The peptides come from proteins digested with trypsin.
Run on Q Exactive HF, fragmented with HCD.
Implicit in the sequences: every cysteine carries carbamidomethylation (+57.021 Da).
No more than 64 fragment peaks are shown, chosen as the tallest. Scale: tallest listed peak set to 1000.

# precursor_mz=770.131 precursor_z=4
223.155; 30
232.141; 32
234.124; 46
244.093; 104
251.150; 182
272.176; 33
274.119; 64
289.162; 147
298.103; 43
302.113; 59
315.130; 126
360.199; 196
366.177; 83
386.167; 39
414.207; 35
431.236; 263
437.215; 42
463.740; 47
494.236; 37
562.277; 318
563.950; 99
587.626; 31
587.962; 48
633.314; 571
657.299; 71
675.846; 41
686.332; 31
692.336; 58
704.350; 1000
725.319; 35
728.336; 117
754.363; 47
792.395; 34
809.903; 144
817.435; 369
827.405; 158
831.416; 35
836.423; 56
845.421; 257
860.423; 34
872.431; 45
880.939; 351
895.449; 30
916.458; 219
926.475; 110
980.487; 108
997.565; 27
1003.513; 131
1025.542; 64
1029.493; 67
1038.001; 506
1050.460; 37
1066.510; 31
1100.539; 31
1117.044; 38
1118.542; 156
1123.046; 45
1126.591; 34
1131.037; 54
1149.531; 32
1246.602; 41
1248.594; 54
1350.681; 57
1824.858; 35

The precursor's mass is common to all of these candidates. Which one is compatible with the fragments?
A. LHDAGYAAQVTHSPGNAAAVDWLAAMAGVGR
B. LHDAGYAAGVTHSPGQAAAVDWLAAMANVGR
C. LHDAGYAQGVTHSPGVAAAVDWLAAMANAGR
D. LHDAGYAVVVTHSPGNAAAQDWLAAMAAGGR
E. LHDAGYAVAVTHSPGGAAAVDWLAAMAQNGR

Answer: D, LHDAGYAVVVTHSPGNAAAQDWLAAMAAGGR. Counting the matched b and y ions gives 8 for A, 7 for B, 8 for C, 36 for D and 9 for E.

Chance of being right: 0.99
Peak assignments: 704.350 (y8); 633.314 (y7); 1038.001 (b21^2); 817.435 (y9); 880.939 (b18^2); 562.277 (y6); 431.236 (y5); 845.421 (b17^2); 916.458 (b19^2); 360.199 (y4); 251.150 (b2); 827.405 (b8); 1118.542 (y11); 289.162 (y3); 809.903 (b16^2); 1003.513 (y10); 315.130 (internal AQD); 728.336 (b7); 926.475 (b9); 980.487 (b20^2); 244.093 (internal QD); 563.950 (b17^3); 366.177 (b3); 657.299 (b6); 1029.493 (b21-NH3^2); 274.119 (internal DW-CO); 1025.542 (b10); 302.113 (internal DW); 692.336 (b21^3); 1350.681 (b13); 836.423 (b17-H2O^2); 1131.037 (b22^2); 587.962 (b18^3 M+1); 463.740 (b9^2); 754.363 (b22^3); 872.431 (b18-NH3^2); 437.215 (b4); 675.846 (b13^2); 1246.602 (y12); 386.167 (internal AAQD); 1117.044 (y23-H2O^2); 494.236 (b5); 414.207 (b8^2); 1126.591 (b11); 232.141 (y2); 1100.539 (y11-H2O); 587.626 (b18^3); 686.332 (y14-NH3^2); 223.155 (a2)